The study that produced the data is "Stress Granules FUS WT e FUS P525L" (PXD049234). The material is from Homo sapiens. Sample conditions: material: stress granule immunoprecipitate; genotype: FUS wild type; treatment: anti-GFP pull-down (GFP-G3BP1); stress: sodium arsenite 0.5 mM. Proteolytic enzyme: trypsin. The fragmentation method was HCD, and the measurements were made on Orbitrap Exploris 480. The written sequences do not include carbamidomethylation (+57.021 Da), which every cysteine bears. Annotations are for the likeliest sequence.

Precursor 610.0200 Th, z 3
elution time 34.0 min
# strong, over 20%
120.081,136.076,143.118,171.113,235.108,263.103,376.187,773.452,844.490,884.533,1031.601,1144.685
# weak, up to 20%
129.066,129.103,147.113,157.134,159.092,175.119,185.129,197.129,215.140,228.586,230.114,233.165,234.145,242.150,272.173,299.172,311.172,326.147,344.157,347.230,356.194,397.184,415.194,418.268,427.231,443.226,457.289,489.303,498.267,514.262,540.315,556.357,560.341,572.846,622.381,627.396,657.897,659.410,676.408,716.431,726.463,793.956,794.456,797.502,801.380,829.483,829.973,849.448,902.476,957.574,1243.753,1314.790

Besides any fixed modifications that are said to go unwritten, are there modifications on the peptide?
None to report.

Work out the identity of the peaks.
175.12 = y(1); 272.17 = y(2); 457.29 = y(4); 556.36 = y(5); 627.40 = y(6); 726.46 = y(7); 797.50 = y(8); 884.53 = y(9); 1031.60 = y(10); 1144.69 = y(11); 572.85 = y(11)++; 1243.75 = y(12); 622.38 = y(12)++; 1314.79 = y(13); 657.90 = y(13)++; 793.96 = y(17)++; 171.11 = b(2); 242.15 = b(3); 299.17 = b(4); 356.19 = b(5); 443.23 = b(6); 514.26 = b(7); 143.12 = a(2); 129.07 = AG internal; 157.13 = LA-CO internal; 185.13 = LA internal; 230.11 = SAA internal; 235.11 = FS internal; 120.08 = immonium F; 794.46 = y(17)++ iso1

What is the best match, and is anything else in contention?
GLAGGSAAVLFSAVAVGKPR (0.99)

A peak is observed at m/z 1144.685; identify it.
The signal at m/z 1144.685 is annotated y(11): the last 11 residues (LFSAVAVGKPR), charge 1+.

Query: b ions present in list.
b2, b3, b4, b5, b6 and b7.

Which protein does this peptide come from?
Serine/threonine-protein phosphatase PGAM5, mitochondrial (PGAM5, Q96HS1), residues 13 to 32.

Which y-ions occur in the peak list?
y1, y2, y4, y5, y6, y7, y8, y9, y10, y11, y12, y13 and y17.